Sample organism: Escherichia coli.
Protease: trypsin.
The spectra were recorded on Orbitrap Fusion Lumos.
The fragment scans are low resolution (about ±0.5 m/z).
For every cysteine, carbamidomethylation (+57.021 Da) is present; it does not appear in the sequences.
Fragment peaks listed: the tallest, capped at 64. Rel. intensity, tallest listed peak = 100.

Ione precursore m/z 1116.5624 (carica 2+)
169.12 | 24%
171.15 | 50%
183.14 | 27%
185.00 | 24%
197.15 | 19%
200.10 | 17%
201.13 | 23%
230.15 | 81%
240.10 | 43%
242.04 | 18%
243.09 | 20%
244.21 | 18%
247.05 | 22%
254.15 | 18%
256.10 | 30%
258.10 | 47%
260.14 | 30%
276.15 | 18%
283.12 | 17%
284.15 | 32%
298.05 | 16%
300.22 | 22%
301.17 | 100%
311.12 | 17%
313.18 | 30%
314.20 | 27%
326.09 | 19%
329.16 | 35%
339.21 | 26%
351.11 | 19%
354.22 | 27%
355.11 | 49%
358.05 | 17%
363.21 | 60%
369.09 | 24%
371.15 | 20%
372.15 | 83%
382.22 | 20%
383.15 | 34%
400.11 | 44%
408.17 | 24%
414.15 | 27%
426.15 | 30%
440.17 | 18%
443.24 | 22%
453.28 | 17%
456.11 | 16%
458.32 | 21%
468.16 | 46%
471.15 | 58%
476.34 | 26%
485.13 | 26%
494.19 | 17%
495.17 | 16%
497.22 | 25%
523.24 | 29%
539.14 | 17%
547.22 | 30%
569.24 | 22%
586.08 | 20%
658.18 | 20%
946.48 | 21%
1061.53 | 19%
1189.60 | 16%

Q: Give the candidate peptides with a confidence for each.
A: AVNDAIAEMQKDGTLQALSEK
Confidence: 0.99

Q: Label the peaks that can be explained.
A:
372.15,a(4)
363.21,y(3)
471.15,b(5)
171.15,b(2)
400.11,b(4)
383.15,b(4)-NH3
547.22,y(5)
476.34,y(4)
443.24,a(5)
946.48,y(9)
458.32,y(4)-H2O
382.22,b(4)-H2O
1061.53,y(10)
276.15,y(2)
453.28,b(5)-H2O
1189.60,y(11)

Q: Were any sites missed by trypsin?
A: 1 (after K11).

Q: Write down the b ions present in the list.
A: b2, b4 and b5.

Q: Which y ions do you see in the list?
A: y2, y3, y4, y5, y9, y10 and y11.